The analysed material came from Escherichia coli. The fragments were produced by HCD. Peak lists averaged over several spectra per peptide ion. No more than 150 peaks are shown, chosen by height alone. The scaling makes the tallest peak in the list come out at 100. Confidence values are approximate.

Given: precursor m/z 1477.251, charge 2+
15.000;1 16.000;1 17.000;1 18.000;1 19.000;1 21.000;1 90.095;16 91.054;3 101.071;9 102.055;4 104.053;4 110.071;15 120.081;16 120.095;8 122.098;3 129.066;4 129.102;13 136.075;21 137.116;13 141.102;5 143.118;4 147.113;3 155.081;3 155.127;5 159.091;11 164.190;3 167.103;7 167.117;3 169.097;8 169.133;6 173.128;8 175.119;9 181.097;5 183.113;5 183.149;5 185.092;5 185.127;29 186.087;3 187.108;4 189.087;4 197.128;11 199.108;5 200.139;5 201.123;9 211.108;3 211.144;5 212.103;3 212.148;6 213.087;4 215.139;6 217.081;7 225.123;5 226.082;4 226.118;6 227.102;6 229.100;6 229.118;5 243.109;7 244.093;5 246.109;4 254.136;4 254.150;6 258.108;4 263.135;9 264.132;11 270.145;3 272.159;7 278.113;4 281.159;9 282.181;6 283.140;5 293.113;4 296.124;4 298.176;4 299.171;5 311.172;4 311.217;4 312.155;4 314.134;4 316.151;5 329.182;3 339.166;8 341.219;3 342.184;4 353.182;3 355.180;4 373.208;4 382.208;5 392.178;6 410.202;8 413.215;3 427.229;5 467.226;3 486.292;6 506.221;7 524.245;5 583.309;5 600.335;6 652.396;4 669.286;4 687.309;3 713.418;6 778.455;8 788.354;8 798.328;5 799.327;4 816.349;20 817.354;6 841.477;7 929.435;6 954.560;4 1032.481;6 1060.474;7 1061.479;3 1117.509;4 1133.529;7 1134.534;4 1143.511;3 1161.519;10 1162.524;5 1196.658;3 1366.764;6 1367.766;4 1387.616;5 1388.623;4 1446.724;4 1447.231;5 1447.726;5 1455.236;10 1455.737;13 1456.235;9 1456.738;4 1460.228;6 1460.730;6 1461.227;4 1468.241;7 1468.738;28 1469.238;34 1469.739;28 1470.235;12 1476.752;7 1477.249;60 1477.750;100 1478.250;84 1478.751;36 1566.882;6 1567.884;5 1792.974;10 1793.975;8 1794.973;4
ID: NR[+10.0083]ENYEIMTPESIGLNQIQLNLTSR[+10.0083] - almost certain
Molecular formula: C112[13C]12H205N29[15N]8O43S
Backbone bonds with an ion: 19 of 24
Protein match: 2-isopropylmalate synthase (leuA, P09151)
Position in protein: 307-331
Protein's organism: Escherichia coli
Order taken from the database: N1-R2, P10-E11, S12-I13, G14-L15, N16-Q17
Interpreted peaks:
| m/z | ion |
|---|---|
| 101.071 | immonium Q |
| 102.055 | immonium E |
| 104.053 | immonium M |
| 136.075 | immonium Y |
| 167.117 | y1-H2O |
| 185.127 | y1 |
| 254.150 | y2-H2O |
| 264.132 | b2-NH3 |
| 272.159 | y2 |
| 281.159 | b2 |
| 296.124 | PES-H2O internal |
| 311.172 | NLT-H2O internal |
| 314.134 | PES internal |
| 329.182 | NLT internal |
| 341.219 | LNL internal |
| 373.208 | y3 |
| 382.208 | a3 |
| 410.202 | b3 |
| 413.215 | GLNQ internal |
| 486.292 | y4 |
| 524.245 | b4 |
| 583.309 | y5-NH3 |
| 600.335 | y5 |
| 687.309 | b5 |
| 713.418 | y6 |
| 788.354 | a6 |
| 816.349 | b6 |
| 817.354 | b6 M+1 |
| 841.477 | y7 |
| 929.435 | b7 |
| 954.560 | y8 |
| 1032.481 | a8 |
| 1060.474 | b8 |
| 1061.479 | b8 M+1 |
| 1133.529 | a9 |
| 1134.534 | a9 M+1 |
| 1143.511 | b9-H2O |
| 1161.519 | b9 |
| 1162.524 | b9 M+1 |
| 1196.658 | y10 |
| 1366.764 | y12 |
| 1367.766 | y12 M+1 |
| 1387.616 | b11 |
| 1388.623 | b11 M+1 |
| 1468.241 | parent-H2O^2 |
| 1468.738 | parent-NH3^2 |
| 1469.238 | parent-NH3^2 M+1 |
| 1469.739 | parent-NH3^2 M+2 |
| 1470.235 | parent-NH3^2 M+3 |
| 1477.249 | parent^2 |
| 1477.750 | parent^2 M+1 |
| 1478.250 | parent^2 M+2 |
| 1478.751 | parent^2 M+3 |
| 1566.882 | y14 |
| 1567.884 | y14 M+1 |
| 1792.974 | y16 |
| 1793.975 | y16 M+1 |
| 1794.973 | y16 M+2 |